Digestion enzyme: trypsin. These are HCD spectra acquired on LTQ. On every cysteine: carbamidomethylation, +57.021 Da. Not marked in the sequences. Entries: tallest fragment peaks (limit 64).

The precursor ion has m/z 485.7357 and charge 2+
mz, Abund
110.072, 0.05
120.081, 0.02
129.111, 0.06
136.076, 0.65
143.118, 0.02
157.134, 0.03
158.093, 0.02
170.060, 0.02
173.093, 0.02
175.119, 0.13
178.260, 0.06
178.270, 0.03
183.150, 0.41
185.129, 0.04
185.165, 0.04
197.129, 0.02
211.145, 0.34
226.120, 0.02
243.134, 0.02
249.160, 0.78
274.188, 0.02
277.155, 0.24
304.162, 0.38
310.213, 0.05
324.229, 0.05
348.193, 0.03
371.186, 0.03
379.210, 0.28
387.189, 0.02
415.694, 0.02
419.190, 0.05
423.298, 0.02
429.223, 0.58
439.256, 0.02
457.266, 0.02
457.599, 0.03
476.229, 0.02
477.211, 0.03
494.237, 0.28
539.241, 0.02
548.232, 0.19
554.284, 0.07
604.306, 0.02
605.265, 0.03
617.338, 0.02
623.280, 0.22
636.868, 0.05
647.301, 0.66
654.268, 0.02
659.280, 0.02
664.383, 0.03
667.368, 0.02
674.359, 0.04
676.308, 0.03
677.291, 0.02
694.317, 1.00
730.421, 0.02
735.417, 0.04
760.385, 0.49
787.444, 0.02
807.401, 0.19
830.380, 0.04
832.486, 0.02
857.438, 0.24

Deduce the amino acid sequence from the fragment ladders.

In neutral form, the 2+ precursor at m/z 485.7357 has a mass of 969.457 Da.

Start at 19.018 (water plus a proton) and follow the y series from the C-terminus:
y1 175.119: +156.101 = R
y3 379.210: +204.091 = tentatively F + G, order unknown
y4 494.237: +115.027 = possibly D
y5 623.280: +129.043 = E
y6 694.317: +71.037 = A
y7 807.401: +113.084 = L/I
Remaining mass between the last y ion and MH+: 163.06 = Y

Starting from a proton (1.007), the b series reads from the N-terminus:
b2 277.155: +276.148 = tentatively L/I + Y, order unknown
b3 348.193: +71.038 = A

The steps fix YLAE[gap 115.027][gap 204.091]R, where a mass stands for residues that they leave open. Leu and Ile weigh the same, so both are written L.

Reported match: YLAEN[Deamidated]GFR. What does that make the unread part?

115.027 Da is N[Deamidated], whose residues add up to 115.027.
204.091 Da is GF, whose residues add up to 204.090.
Total: 969.456 Da calculated, 969.457 Da from the precursor.

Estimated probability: 99%
Fragment ions: 694.317 is y6, 249.160 is a2, 136.076 is immonium Y, 494.237 is y4, 379.210 is y3, 277.155 is b2, 623.280 is y5, 807.401 is y7, 175.119 is y1, 185.129 is LA internal, 157.134 is LA-CO internal, 348.193 is b3, 477.211 is y4-NH3, 676.308 is y6-H2O, 605.265 is y5-H2O, 120.081 is immonium F, 476.229 is y4-H2O, 158.093 is y1-NH3, 677.291 is y6-NH3